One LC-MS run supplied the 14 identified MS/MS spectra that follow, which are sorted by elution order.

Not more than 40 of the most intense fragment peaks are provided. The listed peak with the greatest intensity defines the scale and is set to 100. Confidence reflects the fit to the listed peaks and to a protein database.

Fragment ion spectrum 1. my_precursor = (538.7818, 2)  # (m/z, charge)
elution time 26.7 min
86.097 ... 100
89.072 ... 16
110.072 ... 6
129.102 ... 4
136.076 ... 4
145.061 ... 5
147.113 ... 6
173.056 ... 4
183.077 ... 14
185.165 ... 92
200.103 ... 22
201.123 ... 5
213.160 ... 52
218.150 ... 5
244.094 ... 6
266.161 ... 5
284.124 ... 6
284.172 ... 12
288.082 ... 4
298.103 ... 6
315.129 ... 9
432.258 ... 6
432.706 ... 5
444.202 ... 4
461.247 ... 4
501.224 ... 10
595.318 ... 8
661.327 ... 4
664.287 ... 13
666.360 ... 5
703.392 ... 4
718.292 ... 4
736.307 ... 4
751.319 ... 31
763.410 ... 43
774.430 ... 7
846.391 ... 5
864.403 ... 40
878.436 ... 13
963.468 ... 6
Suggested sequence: IVLSYGC[+57.0215]HK - 99%
Fragment ions:
147.113,y1
284.172,y2
444.202,y3
501.224,y4
664.287,y5
751.319,y6
864.403,y7
432.706,y7^2
963.468,y8
213.160,b2
129.102,y1-H2O
266.161,y2-H2O
846.391,y7-H2O
185.165,a2
201.123,internal LS
86.097,imm(L/I)
110.072,imm(H)
136.076,imm(Y)
Probable co-eluting peptide: AQDPAYSIGR, 2+, precursor 539.27. Ions: b2 200.103, b3 315.129, y4 432.258, y5 595.318, y6 666.360, y7 763.410, y8 878.436

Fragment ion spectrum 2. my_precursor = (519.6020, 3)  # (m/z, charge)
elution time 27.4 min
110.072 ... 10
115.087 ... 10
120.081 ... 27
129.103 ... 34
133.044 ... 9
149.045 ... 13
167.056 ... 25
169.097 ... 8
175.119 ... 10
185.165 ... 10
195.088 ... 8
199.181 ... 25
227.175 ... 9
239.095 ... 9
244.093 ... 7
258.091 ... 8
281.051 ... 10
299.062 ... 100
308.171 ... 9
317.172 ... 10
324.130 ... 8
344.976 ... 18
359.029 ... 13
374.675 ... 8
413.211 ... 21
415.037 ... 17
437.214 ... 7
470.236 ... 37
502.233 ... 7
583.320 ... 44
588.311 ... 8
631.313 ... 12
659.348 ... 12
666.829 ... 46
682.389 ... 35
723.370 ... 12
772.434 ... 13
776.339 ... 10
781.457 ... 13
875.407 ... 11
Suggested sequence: FKDQPC[+57.0215]VVIGHEK - 90%
Fragment ions:
413.211,y3
470.236,y4
583.320,y5
682.389,y6
781.457,y7
776.339,b6
875.407,b7
129.103,y1-H2O
502.233,b4-NH3
308.171,internal IGH
324.130,internal GHE
437.214,internal IGHE
110.072,imm(H)
120.081,imm(F)
133.044,imm(C(cam))

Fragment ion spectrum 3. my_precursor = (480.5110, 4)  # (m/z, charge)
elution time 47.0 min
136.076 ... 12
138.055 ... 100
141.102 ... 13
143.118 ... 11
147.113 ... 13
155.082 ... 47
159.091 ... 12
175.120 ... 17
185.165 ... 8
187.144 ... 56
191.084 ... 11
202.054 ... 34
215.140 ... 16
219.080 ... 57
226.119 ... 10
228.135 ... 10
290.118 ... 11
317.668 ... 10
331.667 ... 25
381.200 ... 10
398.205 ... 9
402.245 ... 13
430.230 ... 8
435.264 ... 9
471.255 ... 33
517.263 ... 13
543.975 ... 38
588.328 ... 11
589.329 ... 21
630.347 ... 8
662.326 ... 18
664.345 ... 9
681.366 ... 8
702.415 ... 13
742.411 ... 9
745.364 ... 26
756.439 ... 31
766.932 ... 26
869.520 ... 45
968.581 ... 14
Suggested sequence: AM[+15.9949]APGLEQHVIGIRPGEK - 90%
Fragment ions:
147.113,y1
430.230,y4
756.439,y7
869.520,y8
435.264,y8^2
968.581,y9
766.932,y14^2
543.975,y15^3
219.080,b2
290.118,b3
155.082,b2-CH4SO
226.119,b3-CH4SO
191.084,a2
662.326,internal PGLEQH

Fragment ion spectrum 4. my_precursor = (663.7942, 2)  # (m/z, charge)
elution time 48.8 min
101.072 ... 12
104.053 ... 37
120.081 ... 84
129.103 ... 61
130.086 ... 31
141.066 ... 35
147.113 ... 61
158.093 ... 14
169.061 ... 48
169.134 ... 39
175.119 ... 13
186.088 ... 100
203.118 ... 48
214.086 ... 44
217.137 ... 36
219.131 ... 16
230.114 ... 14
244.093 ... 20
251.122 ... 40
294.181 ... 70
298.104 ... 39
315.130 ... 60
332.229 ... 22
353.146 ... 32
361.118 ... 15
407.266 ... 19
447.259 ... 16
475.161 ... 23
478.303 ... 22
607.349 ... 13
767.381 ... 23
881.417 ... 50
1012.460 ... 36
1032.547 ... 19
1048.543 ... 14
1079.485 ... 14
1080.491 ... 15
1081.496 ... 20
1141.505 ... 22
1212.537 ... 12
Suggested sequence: ANEMNC[+57.0215]EAIFK - 99%
Fragment ions:
147.113,y1
294.181,y2
407.266,y3
478.303,y4
607.349,y5
767.381,y6
881.417,y7
1012.460,y8
1141.505,y9
186.088,b2
315.130,b3
129.103,y1-H2O
130.086,y1-NH3
169.061,b2-NH3
298.104,b3-NH3
158.093,a2
244.093,internal NE
361.118,internal C[+57.0215]EA
475.161,internal NC[+57.0215]EA
104.053,imm(M)
120.081,imm(F)

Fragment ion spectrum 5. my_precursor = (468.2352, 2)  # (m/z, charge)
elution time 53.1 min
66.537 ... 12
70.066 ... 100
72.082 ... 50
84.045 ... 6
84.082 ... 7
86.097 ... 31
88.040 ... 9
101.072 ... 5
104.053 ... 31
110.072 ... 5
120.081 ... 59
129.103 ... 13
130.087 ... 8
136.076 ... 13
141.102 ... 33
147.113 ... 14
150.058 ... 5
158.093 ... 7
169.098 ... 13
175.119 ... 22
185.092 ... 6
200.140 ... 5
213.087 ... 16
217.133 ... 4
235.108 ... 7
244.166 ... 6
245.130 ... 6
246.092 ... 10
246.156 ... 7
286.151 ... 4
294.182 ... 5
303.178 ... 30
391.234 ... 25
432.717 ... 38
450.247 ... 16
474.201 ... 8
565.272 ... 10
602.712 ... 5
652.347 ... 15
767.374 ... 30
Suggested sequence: APDGGFPFK - 99%
Fragment ions:
147.113,y1
294.182,y2
391.234,y3
652.347,y6
767.374,y7
432.717,y8^2
169.098,b2
129.103,y1-H2O
130.087,y1-NH3
141.102,a2
185.092,internal PD-CO
213.087,internal PD
217.133,internal FP-CO
245.130,internal FP
474.201,internal PDGGF
70.066,imm(P)
84.082,imm(K-NH3)
88.040,imm(D)
120.081,imm(F)

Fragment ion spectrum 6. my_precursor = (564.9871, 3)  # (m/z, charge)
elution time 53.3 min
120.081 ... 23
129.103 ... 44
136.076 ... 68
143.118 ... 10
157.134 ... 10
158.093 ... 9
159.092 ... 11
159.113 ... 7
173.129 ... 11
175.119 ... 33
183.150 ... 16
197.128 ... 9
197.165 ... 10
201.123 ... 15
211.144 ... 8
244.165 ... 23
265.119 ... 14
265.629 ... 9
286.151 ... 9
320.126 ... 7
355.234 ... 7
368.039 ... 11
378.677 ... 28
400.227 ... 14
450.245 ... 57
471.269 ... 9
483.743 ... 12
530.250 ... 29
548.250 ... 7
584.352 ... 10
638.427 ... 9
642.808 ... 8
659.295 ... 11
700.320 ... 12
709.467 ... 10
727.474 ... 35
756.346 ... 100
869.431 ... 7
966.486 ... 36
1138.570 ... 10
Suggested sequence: KLITVTAPLPEHMSR - 99%
Fragment ions:
175.119,y1
530.250,y4
265.629,y4^2
659.295,y5
756.346,y6
378.677,y6^2
869.431,y7
966.486,y8
483.743,y8^2
1138.570,y10
727.474,b7
158.093,y1-NH3
638.427,b6-H2O
709.467,b7-H2O
355.234,b7-H2O^2
173.129,internal TV-CO
183.150,internal PL-CO
201.123,internal TV
211.144,internal PL

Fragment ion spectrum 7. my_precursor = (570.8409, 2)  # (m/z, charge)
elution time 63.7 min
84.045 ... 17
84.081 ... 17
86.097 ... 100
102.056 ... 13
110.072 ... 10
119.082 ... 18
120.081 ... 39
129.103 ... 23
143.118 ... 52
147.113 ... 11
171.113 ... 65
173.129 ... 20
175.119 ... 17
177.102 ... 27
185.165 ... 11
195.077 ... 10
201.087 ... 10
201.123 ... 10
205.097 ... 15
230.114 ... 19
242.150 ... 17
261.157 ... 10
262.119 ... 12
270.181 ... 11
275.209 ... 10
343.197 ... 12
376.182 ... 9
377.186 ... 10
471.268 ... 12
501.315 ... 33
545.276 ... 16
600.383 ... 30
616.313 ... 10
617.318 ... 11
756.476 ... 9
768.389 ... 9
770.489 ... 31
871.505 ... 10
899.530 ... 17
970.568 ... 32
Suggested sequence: VAAEGLVGVAVR - 99%
Fragment ions:
175.119,y1
501.315,y5
600.383,y6
770.489,y8
899.530,y9
970.568,y10
171.113,b2
242.150,b3
143.118,a2
201.087,internal AE
270.181,internal GLV
84.045,imm(E-H2O)
86.097,imm(L/I)
102.056,imm(E)

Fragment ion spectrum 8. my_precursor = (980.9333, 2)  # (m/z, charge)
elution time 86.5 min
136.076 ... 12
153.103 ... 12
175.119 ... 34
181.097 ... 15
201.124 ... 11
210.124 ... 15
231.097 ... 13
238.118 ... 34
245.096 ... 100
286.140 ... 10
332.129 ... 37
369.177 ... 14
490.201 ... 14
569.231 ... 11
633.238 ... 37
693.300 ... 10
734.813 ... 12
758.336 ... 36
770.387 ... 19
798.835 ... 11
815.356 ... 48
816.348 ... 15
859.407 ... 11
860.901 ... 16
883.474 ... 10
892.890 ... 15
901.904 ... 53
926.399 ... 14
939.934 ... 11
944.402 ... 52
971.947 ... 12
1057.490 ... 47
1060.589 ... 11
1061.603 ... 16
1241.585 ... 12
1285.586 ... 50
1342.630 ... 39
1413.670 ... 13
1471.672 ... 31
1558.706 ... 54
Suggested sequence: GTPM[+15.9949]SWDLLEGHSDTEGI - 90%
Fragment ions:
758.336,y7
815.356,y8
944.402,y9
1057.490,y10
1285.586,y12
1471.672,y13
1558.706,y14
901.904,y16^2
490.201,b5
926.399,y9-H2O
892.890,y16-H2O^2
238.118,b3-H2O
971.947,parent-H2O^2
231.097,internal TE
245.096,internal PM[+15.9949]
332.129,internal PM[+15.9949]S
633.238,internal PM[+15.9949]SWD

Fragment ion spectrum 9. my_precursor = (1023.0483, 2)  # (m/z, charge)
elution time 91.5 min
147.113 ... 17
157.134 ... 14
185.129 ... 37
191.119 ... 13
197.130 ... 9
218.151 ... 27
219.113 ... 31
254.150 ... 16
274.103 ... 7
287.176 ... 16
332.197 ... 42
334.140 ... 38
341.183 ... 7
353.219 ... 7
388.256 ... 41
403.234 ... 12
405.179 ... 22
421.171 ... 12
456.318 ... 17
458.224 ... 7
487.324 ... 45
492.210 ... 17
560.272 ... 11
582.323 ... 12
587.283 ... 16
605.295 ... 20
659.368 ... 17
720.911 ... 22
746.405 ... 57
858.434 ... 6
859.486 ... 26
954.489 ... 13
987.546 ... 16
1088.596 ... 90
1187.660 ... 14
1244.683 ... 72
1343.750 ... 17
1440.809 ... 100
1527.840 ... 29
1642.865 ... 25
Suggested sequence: IAFADSPVGVTQISGDVGIAK - 99%
Fragment ions:
147.113,y1
218.151,y2
388.256,y4
487.324,y5
659.368,y7
746.405,y8
859.486,y9
987.546,y10
1088.596,y11
1187.660,y12
1244.683,y13
1343.750,y14
1440.809,y15
720.911,y15^2
1527.840,y16
1642.865,y17
185.129,b2
332.197,b3
403.234,b4
605.295,b6
858.434,b9
587.283,b6-H2O
157.134,a2
191.119,internal AF-CO
197.130,internal PV
219.113,internal AF
254.150,internal PVG
274.103,internal ADS
334.140,internal FAD
341.183,internal SPVG
353.219,internal PVGV
405.179,internal AFAD
421.171,internal FADS
582.323,internal PVGVTQ

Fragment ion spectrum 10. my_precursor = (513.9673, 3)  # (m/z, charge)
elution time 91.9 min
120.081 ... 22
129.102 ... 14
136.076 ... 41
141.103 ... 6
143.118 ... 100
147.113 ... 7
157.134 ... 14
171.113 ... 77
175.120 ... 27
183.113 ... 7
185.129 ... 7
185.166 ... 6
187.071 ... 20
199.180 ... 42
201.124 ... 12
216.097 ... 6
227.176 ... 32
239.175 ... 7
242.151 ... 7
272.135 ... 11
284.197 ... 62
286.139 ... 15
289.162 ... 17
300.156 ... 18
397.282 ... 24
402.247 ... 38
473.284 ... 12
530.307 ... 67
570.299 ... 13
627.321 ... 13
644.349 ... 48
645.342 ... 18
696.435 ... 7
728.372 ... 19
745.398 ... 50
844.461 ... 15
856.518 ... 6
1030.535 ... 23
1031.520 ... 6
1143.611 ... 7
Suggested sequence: AVLLLGEVTNGALNR - 99%
Fragment ions:
175.120,y1
289.162,y2
402.247,y3
473.284,y4
530.307,y5
644.349,y6
745.398,y7
844.461,y8
1030.535,y10
1143.611,y11
171.113,b2
284.197,b3
397.282,b4
696.435,b7
272.135,y2-NH3
627.321,y6-NH3
728.372,y7-NH3
143.118,a2
157.134,internal AL-CO
183.113,internal VT-H2O
185.129,internal AL
187.071,internal GE
199.180,internal LL-CO
201.124,internal VT
216.097,internal TN
227.176,internal LL
242.151,internal GAL
286.139,internal GEV
300.156,internal LGE

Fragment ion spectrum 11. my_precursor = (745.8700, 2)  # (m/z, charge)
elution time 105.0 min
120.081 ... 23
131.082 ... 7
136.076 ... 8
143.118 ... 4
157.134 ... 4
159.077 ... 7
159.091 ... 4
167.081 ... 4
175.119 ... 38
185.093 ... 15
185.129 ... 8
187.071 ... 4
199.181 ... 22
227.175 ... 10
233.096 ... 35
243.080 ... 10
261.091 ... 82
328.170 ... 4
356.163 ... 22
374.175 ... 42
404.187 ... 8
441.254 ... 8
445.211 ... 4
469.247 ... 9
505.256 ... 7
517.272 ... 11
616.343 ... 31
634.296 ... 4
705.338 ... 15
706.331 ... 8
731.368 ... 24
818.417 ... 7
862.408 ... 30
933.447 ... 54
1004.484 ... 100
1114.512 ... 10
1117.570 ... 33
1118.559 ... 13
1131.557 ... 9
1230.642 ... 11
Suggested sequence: EMLIAAMDVLNDR - 99%
Fragment ions:
175.119,y1
404.187,y3
517.272,y4
616.343,y5
731.368,y6
862.408,y7
933.447,y8
1004.484,y9
1117.570,y10
1230.642,y11
261.091,b2
374.175,b3
243.080,b2-H2O
356.163,b3-H2O
469.247,b4-H2O
233.096,a2
157.134,internal IA-CO
185.129,internal IA
199.181,internal LI-CO
227.175,internal LI

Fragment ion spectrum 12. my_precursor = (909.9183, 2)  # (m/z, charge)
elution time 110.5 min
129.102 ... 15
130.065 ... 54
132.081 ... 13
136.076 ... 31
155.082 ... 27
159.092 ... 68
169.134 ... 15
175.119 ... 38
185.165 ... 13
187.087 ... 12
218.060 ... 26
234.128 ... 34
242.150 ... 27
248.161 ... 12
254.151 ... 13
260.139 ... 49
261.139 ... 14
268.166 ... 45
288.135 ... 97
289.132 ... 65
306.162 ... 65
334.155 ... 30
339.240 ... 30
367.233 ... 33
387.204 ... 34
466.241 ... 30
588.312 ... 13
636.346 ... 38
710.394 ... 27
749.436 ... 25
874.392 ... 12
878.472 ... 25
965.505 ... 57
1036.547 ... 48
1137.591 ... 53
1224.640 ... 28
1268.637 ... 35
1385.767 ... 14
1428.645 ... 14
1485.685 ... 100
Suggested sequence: WFGC[+57.0215]MTASELGLSFGR - 99%
Fragment ions:
175.119,y1
466.241,y4
636.346,y6
749.436,y7
878.472,y8
965.505,y9
1036.547,y10
1137.591,y11
1268.637,y12
1485.685,y14
334.155,b2
306.162,a2
218.060,internal GC[+57.0215]
159.092,imm(W)

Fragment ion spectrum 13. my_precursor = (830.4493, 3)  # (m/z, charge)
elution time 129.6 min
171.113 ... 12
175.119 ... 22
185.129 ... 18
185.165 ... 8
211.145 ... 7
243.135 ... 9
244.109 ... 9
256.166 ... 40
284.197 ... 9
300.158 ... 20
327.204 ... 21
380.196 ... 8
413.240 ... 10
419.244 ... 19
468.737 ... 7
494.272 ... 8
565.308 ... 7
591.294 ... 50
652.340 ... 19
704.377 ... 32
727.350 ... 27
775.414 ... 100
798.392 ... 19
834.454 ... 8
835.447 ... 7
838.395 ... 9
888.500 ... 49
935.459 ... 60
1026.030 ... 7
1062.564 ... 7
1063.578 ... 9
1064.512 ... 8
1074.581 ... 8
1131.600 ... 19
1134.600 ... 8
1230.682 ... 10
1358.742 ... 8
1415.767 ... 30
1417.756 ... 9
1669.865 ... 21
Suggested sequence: AALALTAAHPELAQGWIALGDMLR - 98%
Fragment ions:
175.119,y1
419.244,y3
591.294,y5
704.377,y6
775.414,y7
888.500,y8
1074.581,y9
1131.600,y10
1669.865,y15
835.447,y15^2
256.166,b3
327.204,b4
1230.682,b13
1358.742,b14
1415.767,b15
171.113,internal LG
185.129,internal AL
243.135,internal EL
244.109,internal GW

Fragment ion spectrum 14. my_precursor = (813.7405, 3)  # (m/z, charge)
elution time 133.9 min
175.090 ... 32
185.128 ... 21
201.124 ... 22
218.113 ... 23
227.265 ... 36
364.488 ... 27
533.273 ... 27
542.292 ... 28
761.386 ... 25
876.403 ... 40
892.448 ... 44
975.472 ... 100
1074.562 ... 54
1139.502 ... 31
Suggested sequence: APDPAVMLDGDGILVVDDLVDSGR - 90%
Fragment ions:
533.273,y5
761.386,y7
876.403,y8
975.472,y9
1074.562,y10
1139.502,b12

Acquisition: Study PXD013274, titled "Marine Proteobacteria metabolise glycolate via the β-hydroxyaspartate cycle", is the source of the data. Organism: Paracoccus denitrificans PD1222. The sample: strain: PD1222; material: cells; time: mid-exponential phase; extract: SDS lysate, tryptic peptides (SP3). Proteolytic enzyme: trypsin. Acquisition instrument: Q Exactive.